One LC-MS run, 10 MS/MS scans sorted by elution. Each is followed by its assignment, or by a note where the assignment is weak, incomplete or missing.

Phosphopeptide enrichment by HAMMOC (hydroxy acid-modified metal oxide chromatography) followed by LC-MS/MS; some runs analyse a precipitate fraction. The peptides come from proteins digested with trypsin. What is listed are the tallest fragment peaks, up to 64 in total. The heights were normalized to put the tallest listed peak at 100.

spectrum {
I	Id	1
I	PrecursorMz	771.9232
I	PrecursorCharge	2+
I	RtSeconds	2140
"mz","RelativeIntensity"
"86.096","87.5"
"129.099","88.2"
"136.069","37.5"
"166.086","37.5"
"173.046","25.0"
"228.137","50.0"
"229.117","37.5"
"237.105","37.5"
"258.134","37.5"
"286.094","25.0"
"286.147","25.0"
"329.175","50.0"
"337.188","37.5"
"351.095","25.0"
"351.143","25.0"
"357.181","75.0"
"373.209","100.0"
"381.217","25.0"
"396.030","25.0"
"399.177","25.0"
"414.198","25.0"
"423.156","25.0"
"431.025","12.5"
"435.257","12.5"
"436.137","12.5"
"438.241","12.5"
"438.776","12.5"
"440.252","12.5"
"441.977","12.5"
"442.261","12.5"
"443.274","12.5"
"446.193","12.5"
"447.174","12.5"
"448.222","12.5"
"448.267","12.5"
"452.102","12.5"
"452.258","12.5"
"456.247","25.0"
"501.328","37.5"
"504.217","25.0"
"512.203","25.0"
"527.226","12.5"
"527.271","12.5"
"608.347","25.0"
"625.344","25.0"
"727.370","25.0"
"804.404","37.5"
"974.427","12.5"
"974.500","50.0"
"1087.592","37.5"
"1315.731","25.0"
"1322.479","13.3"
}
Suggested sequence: AGVEVLGISTDKPEK
Conf.: 0.90
Competing matches: -
Marked peaks: 373.21 -> y3+, 129.10 -> y1-H2O+, 86.10 -> imm L/I, 357.18 -> b4+, 228.14 -> b3+, 974.50 -> y9+, 804.40 -> y7+, 1087.59 -> y10+, 456.25 -> b5+, 608.35 -> b7-H2O+, 625.34 -> b13-H2O++, 727.37 -> y14-H2O++, 1315.73 -> y12+, 438.24 -> b5-H2O+

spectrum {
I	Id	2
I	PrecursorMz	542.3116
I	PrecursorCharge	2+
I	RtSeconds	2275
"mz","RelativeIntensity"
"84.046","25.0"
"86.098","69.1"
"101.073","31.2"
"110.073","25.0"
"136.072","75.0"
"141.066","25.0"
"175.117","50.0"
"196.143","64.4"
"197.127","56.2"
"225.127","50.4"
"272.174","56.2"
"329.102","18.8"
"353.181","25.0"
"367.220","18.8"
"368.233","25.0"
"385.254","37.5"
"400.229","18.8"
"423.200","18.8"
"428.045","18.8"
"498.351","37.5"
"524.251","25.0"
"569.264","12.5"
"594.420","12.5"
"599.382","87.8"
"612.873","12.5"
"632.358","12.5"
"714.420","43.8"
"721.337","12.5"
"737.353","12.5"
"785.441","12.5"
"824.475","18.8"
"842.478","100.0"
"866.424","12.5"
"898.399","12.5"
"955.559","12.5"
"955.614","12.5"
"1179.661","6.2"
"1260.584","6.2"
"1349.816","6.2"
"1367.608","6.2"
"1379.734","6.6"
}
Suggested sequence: QLGADTILPR
Conf.: 0.99
Competing matches: -
Marked peaks: 842.48 -> y8+, 599.38 -> y5+, 86.10 -> imm L/I, 272.17 -> y2+, 225.13 -> b2-NH3+, 175.12 -> y1+, 714.42 -> y6+, 385.25 -> y3+, 498.35 -> y4+, 101.07 -> a1+, 84.05 -> imm Q-NH3, 353.18 -> b4-NH3+, 368.23 -> y3-NH3+, 824.48 -> y8-H2O+, 569.26 -> b6-NH3+, 785.44 -> y7+, 955.56 -> y9+

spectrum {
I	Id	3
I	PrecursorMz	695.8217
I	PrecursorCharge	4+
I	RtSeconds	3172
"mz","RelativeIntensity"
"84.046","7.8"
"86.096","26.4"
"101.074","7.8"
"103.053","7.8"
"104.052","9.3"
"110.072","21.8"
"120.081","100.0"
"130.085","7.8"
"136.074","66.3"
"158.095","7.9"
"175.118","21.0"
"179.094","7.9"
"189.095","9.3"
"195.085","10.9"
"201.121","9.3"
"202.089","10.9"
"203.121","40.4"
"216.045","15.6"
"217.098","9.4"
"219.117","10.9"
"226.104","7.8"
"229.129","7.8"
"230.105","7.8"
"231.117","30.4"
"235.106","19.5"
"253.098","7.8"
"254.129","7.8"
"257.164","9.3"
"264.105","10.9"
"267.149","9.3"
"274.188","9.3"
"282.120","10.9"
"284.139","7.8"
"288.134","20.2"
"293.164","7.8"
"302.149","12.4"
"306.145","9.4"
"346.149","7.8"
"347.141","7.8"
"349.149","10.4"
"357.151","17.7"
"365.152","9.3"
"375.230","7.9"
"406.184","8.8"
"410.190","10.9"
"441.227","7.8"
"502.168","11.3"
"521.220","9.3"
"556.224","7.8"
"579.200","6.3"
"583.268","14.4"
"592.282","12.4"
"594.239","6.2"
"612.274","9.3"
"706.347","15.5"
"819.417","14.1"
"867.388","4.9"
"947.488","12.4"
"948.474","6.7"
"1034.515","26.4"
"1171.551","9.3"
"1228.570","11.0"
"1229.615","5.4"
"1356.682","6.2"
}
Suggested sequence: MVAFSNYFFDTTQGHSQINGC[+57.0215]TVR
Conf.: 0.99
Competing matches: -
Marked peaks: 120.08 -> imm F, 136.07 -> imm Y, 203.12 -> a2+, 231.12 -> b2+, 1034.52 -> y9+, 86.10 -> imm L/I, 110.07 -> imm H, 175.12 -> y1+, 288.13 -> y5-NH3++, 235.11 -> int(FS), 706.35 -> y6+, 819.42 -> y7+, 592.28 -> y5+, 302.15 -> b3+, 947.49 -> y8+, 1228.57 -> y11+, 195.09 -> int(GH), 264.11 -> int(GHS-H2O), 410.19 -> y11+++, 282.12 -> int(GHS), 349.15 -> int(FSN), 217.10 -> int(FS-H2O), 306.15 -> int(AFS), 201.12 -> int(TV), 104.05 -> imm M, 257.16 -> y2-NH3+, 274.19 -> y2+, 1171.55 -> y10+, 158.10 -> y1-NH3+, 375.23 -> y3+, 84.05 -> imm Q-NH3, 101.07 -> imm Q, 284.14 -> b3-H2O+, 1356.68 -> y12+

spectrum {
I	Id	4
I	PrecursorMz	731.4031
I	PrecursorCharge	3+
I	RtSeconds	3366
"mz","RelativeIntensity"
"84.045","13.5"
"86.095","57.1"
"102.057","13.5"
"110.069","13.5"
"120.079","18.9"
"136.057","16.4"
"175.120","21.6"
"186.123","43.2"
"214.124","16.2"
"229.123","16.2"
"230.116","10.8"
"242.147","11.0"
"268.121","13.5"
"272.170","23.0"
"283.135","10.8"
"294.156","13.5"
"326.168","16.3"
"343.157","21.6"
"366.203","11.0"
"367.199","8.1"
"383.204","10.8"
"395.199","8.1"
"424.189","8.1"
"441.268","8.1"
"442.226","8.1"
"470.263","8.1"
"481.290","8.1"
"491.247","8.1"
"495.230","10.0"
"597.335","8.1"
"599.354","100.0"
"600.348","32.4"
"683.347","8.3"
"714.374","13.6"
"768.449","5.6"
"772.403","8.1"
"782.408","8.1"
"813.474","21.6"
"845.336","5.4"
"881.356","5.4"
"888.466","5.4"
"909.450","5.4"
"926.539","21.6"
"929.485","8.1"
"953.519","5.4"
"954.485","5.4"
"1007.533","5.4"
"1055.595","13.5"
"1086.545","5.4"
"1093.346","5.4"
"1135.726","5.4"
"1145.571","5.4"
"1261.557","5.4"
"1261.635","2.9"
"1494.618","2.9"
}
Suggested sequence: VAAAQGVELGAGIEIVDPEVVR
Conf.: 0.90
Competing matches: -
Marked peaks: 599.35 -> y5+, 86.10 -> imm L/I, 600.35 -> y5+ M+1, 175.12 -> y1+, 813.47 -> y7+, 926.54 -> y8+, 326.17 -> int(PEV), 214.12 -> int(AAA), 714.37 -> y6+, 84.05 -> imm E-H2O, 102.06 -> imm E, 1055.60 -> y9+, 242.15 -> b3+, 597.34 -> b7+, 1007.53 -> b12-NH3+

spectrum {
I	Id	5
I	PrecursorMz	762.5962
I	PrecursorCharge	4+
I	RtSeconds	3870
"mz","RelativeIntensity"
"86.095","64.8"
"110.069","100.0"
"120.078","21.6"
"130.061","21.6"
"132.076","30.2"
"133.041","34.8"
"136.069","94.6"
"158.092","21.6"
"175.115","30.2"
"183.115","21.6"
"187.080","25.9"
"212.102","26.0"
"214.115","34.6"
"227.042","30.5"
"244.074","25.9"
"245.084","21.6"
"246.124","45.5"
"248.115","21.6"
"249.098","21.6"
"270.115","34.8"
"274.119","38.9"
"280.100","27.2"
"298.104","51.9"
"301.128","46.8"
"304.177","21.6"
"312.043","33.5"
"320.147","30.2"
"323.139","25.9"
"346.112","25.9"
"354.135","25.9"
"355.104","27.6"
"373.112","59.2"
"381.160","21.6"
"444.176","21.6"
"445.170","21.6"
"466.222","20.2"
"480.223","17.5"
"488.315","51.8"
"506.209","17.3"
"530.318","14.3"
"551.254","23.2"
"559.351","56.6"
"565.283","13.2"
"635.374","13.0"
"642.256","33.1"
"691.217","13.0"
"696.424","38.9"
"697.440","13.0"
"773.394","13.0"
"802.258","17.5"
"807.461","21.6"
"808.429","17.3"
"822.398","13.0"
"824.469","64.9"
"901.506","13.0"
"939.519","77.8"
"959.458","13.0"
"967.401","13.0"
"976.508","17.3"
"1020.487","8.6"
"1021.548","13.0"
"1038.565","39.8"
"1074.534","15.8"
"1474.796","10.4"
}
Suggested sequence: [-17.0265]-QWVNMQDDYHC[+57.0215]IYC[+57.0215]IVDQHAITVR
Conf.: 0.90
Competing matches: -
Marked peaks: 110.07 -> imm H, 939.52 -> y8+, 824.47 -> y7+, 86.10 -> imm L/I, 559.35 -> y5+, 488.32 -> y4+, 1038.57 -> y9+, 696.42 -> y6+, 133.04 -> imm C(cam), 270.12 -> a2+, 642.26 -> b5+, 175.12 -> y1+, 280.10 -> b2-H2O+, 158.09 -> y1-NH3+, 807.46 -> y7-NH3+, 480.22 -> int(VDQH), 1021.55 -> y9-NH3+, 1474.80 -> y12+

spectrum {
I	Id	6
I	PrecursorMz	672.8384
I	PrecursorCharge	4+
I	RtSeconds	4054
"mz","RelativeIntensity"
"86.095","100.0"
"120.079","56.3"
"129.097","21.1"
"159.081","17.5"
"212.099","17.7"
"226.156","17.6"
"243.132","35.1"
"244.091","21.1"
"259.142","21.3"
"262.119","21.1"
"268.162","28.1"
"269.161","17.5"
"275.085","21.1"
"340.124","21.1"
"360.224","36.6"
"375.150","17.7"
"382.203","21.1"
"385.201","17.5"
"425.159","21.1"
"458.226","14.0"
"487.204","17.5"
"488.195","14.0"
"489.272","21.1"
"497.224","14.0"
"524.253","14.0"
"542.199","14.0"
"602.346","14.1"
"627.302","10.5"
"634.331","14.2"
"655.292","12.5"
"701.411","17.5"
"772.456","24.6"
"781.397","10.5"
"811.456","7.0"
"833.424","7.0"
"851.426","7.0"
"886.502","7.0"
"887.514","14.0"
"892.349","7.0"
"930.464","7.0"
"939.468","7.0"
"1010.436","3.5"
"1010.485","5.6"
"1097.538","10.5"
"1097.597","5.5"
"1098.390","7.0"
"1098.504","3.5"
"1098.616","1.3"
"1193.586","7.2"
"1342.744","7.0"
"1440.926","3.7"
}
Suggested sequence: ENNFALPAVNC[+57.0215]VGTDSINAVLEAAAK
Conf.: 0.90
Competing matches: -
Marked peaks: 86.10 -> imm L/I, 120.08 -> imm F, 360.22 -> y4+, 243.13 -> int(LE), 268.16 -> int(PAV), 772.46 -> y8+, 340.12 -> b3-H2O+, 244.09 -> b2+, 262.12 -> int(NF), 275.09 -> int(NC[+57.0215]), 382.20 -> int(PAVN), 489.27 -> y5+, 487.20 -> b4-H2O+, 701.41 -> y7+, 602.35 -> y6+, 488.20 -> b4-NH3+, 886.50 -> y9+, 939.47 -> b9-NH3+

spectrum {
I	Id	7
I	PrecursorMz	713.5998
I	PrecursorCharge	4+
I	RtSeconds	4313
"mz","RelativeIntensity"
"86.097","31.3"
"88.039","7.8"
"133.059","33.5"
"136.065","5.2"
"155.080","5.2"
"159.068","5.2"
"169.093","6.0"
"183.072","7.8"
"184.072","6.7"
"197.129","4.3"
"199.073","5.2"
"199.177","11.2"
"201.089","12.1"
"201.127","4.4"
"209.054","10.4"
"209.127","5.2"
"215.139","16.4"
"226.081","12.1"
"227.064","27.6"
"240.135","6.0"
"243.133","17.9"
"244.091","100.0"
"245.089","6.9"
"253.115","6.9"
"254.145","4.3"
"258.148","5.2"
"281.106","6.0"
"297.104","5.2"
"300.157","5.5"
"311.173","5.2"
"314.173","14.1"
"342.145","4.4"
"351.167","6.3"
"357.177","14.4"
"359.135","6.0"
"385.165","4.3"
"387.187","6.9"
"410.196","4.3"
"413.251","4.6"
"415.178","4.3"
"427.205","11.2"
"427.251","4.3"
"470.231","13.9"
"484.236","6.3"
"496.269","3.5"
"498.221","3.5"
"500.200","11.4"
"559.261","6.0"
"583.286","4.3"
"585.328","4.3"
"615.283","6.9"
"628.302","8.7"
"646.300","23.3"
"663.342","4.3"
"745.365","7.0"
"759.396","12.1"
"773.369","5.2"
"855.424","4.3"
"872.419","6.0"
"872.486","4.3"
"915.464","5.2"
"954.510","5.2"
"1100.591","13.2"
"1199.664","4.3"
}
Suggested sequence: NEQDMAMAGALDGVFIPHLRGSGPPDR
Conf.: 0.60
Competing matches: -
Marked peaks: 244.09 -> b2+, 86.10 -> imm L/I, 227.06 -> b2-NH3+, 226.08 -> b2-H2O+, 628.30 -> y6+, 88.04 -> imm D, 745.37 -> y22+++, 387.19 -> y3+, 484.24 -> y4+, 954.51 -> y9+

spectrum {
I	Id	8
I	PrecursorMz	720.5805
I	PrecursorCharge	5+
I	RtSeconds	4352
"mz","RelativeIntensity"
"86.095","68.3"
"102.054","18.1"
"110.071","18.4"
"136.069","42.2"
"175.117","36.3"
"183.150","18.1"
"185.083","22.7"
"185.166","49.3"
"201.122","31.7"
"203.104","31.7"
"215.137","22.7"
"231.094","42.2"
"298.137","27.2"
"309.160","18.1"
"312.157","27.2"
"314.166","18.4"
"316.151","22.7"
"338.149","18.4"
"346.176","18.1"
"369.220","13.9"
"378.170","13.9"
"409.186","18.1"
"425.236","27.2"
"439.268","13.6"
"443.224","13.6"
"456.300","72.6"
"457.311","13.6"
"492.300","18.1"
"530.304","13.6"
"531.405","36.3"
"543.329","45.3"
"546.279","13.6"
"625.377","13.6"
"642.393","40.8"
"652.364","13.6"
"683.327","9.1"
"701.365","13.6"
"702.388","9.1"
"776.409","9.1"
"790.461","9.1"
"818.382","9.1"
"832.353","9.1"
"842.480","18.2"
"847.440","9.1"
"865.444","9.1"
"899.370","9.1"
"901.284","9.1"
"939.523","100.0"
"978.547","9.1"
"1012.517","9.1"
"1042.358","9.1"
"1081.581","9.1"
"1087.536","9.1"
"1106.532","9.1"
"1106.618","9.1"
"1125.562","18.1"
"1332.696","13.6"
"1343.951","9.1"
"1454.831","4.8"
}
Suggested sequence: IVTEIFDEVAEAHLIQPTFITEYPAEVSPLAR
Conf.: 0.90
Competing matches: -
Marked peaks: 939.52 -> y9+, 456.30 -> y4+, 86.10 -> imm L/I, 185.17 -> a2+, 543.33 -> y5+, 231.09 -> int(TE), 642.39 -> y6+, 175.12 -> y1+, 201.12 -> int(VT), 203.10 -> int(TE-CO), 298.14 -> int(PAE), 425.24 -> b4-H2O+, 316.15 -> int(EVS), 215.14 -> int(IT), 338.15 -> int(EAH), 110.07 -> imm H, 842.48 -> y8+, 102.05 -> imm E, 346.18 -> int(PTF), 409.19 -> int(AEAH), 492.30 -> int(HLIQ), 1125.56 -> b20-NH3++, 369.22 -> int(SPLA), 439.27 -> y4-NH3+, 457.31 -> y4+ M+1, 625.38 -> y6-NH3+, 1332.70 -> y12+, 847.44 -> y15++

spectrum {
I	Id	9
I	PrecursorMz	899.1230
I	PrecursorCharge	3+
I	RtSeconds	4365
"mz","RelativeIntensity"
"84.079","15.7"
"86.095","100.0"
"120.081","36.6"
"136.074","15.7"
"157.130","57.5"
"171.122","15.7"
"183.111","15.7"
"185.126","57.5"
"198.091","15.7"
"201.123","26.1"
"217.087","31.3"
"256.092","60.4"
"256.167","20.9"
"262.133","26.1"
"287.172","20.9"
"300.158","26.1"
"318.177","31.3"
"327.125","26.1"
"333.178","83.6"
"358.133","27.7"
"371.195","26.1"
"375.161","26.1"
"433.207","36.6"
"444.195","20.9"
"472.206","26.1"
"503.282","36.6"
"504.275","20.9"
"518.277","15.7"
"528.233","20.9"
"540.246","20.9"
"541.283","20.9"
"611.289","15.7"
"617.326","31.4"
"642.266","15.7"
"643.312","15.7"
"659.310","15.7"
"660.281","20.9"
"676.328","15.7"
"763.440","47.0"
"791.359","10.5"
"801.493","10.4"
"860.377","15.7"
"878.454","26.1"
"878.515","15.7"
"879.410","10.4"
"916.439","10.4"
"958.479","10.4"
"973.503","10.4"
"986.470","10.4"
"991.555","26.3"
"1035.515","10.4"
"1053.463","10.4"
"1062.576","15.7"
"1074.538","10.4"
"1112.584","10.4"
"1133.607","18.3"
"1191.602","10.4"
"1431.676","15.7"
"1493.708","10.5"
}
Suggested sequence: AIADSDAFSIAGGGDTLAAIDLFGIADK
Conf.: 0.90
Competing matches: -
Marked peaks: 86.10 -> imm L/I, 333.18 -> y3+, 157.13 -> a2+, 185.13 -> b2+, 763.44 -> y7+, 120.08 -> imm F, 433.21 -> int(DLFG), 503.28 -> y5+, 318.18 -> int(LFG), 991.56 -> y9+, 201.12 -> int(SI), 262.13 -> y2+, 300.16 -> int(IAD), 371.20 -> b4+, 878.45 -> y8+, 256.17 -> b3+, 1133.61 -> y11+, 84.08 -> imm K-NH3, 183.11 -> int(SI-H2O), 860.38 -> b9-H2O+, 1062.58 -> y10+, 1431.68 -> b16-H2O+, 791.36 -> b8+, 973.50 -> y9-H2O+

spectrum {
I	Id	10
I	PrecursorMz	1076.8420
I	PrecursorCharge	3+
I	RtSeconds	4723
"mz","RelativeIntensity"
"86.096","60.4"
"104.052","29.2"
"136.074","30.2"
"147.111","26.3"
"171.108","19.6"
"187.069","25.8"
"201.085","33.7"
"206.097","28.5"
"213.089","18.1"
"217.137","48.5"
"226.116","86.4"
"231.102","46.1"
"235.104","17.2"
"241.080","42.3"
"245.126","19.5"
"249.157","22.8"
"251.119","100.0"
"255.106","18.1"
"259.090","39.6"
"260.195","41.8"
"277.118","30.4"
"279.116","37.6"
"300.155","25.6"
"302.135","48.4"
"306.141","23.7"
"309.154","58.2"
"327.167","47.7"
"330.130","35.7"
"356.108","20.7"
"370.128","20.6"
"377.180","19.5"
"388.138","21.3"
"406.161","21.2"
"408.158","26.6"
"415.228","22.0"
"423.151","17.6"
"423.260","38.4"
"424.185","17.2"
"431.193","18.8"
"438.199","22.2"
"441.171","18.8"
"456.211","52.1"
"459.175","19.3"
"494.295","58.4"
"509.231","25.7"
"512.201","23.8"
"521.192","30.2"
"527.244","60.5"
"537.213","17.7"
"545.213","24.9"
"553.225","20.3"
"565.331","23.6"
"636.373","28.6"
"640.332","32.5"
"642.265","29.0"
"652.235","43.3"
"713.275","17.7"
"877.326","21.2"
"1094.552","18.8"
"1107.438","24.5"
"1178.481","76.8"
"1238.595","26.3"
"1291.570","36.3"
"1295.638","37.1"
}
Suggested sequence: MFEEDPQTEAIVMIGEIGGSAEEEAAAYIK
Conf.: 0.99
Competing matches: -
Marked peaks: 251.12 -> a2+, 1178.48 -> b10+, 527.24 -> int(PQTEA), 86.10 -> imm L/I, 494.30 -> y4+, 309.15 -> int(PQT-H2O), 456.21 -> int(PQTE), 302.14 -> int(TEA), 327.17 -> int(PQT), 652.24 -> b5+, 260.20 -> y2+, 423.26 -> y3+, 279.12 -> b2+, 1295.64 -> y13+, 1291.57 -> b11+, 330.13 -> int(AEE), 640.33 -> int(PQTEAI), 136.07 -> imm Y, 521.19 -> int(FEED), 104.05 -> imm M, 636.37 -> y6+, 408.16 -> b3+, 147.11 -> y1+, 1238.60 -> y12+, 300.16 -> int(IGE), 1107.44 -> b9+, 306.14 -> int(AAY), 565.33 -> y5+, 388.14 -> int(EEE), 406.16 -> int(FEE), 877.33 -> b7+, 370.13 -> int(EEE-H2O), 377.18 -> int(AAAY), 459.18 -> int(AEEE), 431.19 -> int(MIGE), 1094.55 -> y10+, 537.21 -> b4+